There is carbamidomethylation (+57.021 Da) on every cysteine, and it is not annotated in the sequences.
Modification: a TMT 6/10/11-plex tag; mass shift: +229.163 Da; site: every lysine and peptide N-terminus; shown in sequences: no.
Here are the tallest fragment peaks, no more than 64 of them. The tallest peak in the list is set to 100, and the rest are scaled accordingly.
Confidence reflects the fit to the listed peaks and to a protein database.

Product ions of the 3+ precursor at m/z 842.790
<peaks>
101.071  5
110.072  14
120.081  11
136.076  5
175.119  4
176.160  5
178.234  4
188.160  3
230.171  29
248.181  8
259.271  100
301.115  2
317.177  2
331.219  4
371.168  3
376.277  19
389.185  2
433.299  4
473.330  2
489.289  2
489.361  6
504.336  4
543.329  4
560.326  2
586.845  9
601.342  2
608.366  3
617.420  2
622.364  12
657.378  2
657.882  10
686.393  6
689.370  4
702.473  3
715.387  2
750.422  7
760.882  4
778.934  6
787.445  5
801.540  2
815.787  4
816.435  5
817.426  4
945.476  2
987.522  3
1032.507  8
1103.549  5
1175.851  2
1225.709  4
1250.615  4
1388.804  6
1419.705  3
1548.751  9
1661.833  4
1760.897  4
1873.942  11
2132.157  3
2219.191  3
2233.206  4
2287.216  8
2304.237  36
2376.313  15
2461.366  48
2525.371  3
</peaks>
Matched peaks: 376.28 = y1 +K | 489.36 = y2 +L | 702.47 = y4 +NV | 801.54 = y5 +V | 331.22 = b1 +T | 489.29 = b3 +GT | 560.33 = b4 +A | 689.37 = b5 +E | 817.43 = b6 +Q | 2132.16 = y17-CH4SO | 1548.75 = b12-CH4SO | 1661.83 = b13-CH4SO | 1760.90 = b14-CH4SO | 101.07 = Q immonium | 230.17 = tag ion
Assignment: TGTAEQM(+15.99)QIQQEIVNVLK, carrying a sodium ion in place of a proton (+21.982 Da) at an undetermined site
Certainty: weak, 40%
Alternatives: something else (weak, 60%)
Neutral mass: 2525.348 Da

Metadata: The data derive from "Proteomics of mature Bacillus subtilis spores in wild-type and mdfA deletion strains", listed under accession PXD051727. The sample was sourced from Bacillus subtilis PY79. The sample: strain: PY79; material: mature spores; extract: high pH reversed-phase peptide fraction; fraction: 4. Protease used: trypsin. The data come from Orbitrap Fusion.